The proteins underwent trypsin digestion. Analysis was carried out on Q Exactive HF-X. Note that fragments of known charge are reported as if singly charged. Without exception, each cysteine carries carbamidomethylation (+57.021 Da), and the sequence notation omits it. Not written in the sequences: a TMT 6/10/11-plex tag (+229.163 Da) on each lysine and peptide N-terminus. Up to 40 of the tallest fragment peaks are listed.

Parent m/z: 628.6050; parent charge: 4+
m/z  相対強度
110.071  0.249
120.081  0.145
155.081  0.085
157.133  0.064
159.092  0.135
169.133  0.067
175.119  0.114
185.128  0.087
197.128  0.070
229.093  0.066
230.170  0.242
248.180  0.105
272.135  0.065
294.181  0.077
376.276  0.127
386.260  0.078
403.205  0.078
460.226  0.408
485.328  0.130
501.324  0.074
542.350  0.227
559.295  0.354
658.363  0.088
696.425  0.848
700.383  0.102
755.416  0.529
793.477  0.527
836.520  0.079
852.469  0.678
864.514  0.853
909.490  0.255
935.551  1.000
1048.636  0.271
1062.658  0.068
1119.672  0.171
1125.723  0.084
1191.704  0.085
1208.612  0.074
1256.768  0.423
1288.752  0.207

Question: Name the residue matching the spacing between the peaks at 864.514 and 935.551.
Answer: Between the peaks lies a gap of 71.037, matching alanine (A), for which the residue mass is 71.037.

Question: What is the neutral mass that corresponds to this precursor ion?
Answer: 2510.391 Da, i.e. (m/z − 1.00728) × 4.

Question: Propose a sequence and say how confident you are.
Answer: GVVGPGPAAIAALGGGGAGPPVVGGGGGR
Est. probability: 0.99

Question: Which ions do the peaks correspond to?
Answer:
935.551: b_9
864.514: b_8
696.425: b_6
852.469: y_10
755.416: y_9
793.477: b_7
460.226: y_6
559.295: y_7
1048.636: b_10
909.490: y_11
230.170: cleaved tag
542.350: b_4
1119.672: b_11
485.328: b_3
175.119: y_1
658.363: y_8
185.128: internal-AI
155.081: internal-GP
836.520: a_8
403.205: y_5
386.260: b_2
294.181: internal-PPV
1208.612: y_16
197.128: internal-PV
169.133: internal-PV-CO
229.093: internal-GGGG
272.135: y_3-NH3
157.133: internal-AI-CO